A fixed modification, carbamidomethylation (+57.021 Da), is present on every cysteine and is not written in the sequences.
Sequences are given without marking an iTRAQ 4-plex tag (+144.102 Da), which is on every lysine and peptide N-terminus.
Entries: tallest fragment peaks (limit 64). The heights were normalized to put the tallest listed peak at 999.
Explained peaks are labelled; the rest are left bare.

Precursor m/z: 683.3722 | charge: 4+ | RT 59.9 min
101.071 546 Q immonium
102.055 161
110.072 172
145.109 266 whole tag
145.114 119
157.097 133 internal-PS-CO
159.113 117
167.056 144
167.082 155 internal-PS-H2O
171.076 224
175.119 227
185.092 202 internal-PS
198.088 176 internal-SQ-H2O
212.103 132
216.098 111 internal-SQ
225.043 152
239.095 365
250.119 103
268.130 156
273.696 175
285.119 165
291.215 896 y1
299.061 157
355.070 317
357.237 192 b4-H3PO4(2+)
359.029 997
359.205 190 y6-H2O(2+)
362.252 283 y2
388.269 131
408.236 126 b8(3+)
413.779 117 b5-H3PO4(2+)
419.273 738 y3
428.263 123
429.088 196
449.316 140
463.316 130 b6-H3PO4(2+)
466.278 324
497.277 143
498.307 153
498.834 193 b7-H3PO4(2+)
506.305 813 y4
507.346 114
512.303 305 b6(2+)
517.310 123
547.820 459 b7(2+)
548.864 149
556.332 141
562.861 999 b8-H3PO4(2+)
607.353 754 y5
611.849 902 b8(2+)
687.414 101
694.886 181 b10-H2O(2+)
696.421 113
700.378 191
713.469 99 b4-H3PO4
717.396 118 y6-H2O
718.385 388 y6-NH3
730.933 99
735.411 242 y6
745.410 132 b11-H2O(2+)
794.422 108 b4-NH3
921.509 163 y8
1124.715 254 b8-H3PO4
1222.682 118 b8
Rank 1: KRAS[Phospho]LVAQPSTSSQSVQTSGAK
Certainty: 0.99
Mods: phosphorylation on S4
Formula: C103[13C]9H197N33[15N]3O40P
Calculated monoisotopic mass: 2729.4438 Da
Error: +5.8 ppm
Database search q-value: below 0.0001
Neutral mass: 2729.460 Da

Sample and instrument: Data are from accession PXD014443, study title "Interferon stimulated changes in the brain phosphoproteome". Species: Mus musculus. Sample details: material: primary astrocytes; extract: singly phosphorylated peptides; fraction: 2. Digest: trypsin. Instrument used: Q Exactive.